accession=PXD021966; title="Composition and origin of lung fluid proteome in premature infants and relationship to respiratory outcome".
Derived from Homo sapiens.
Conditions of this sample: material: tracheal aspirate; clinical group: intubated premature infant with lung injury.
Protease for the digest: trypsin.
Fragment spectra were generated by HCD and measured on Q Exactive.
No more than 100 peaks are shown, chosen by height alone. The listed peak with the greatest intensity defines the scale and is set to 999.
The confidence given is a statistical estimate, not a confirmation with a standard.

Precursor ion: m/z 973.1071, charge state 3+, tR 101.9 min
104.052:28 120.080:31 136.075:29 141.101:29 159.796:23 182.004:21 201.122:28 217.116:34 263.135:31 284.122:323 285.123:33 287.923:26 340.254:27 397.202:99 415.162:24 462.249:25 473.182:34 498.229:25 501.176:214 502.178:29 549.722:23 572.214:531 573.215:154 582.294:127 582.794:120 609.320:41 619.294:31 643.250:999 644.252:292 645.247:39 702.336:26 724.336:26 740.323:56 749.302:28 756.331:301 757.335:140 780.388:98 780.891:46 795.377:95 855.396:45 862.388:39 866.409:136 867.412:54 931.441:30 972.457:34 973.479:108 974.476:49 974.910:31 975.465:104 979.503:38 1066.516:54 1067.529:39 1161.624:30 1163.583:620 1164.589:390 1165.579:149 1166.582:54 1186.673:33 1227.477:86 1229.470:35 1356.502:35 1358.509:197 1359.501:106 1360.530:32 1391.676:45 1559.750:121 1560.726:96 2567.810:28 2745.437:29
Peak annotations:
y(4): 462.249
y(5) +F: 609.320
y(6) +D: 724.336
y(7) +A: 795.377
y(8) +A: 866.409
y(9) +L: 979.503
y(10) +S: 1066.516
y(11) +P: 1163.583
y(11) 2+: 582.294
y(13) +DL: 1391.676
y(15) +PA: 1559.750
y(15) 2+: 780.388
b(7): 740.323
b(10) 2+ +END: 549.722
b(11) +E: 1227.477
b(12) +M: 1358.509
y(2)-NH3: 217.116
PAD internal: 284.122
PADL internal: 397.202
MPAD internal: 415.162
Imm-M: 104.052
Imm-F: 120.080
PAD internal iso1: 285.123
y(11) 2+ iso1: 582.794
y(15) 2+ iso1: 780.891
y(8) iso1: 867.412
y(10) iso1: 1067.529
y(11) iso1: 1164.589
b(12) iso1: 1359.501
Top candidate: SHCIAEVENDEMPADLPSLAADFVESK (prob. 0.90)
Elemental formula: C124H193N31O46S2; Theoretical neutral mass: 2916.3157 Da; Matched intensity: 44%; Cleavages seen: 13 of 26; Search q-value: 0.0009; Protein match: Albumin (ALB, P02768); Residues: 311-337; Organism: Homo sapiens; Order taken from the database: S1-V7, E8-D10, P13-A14, D15-L16, V24-K27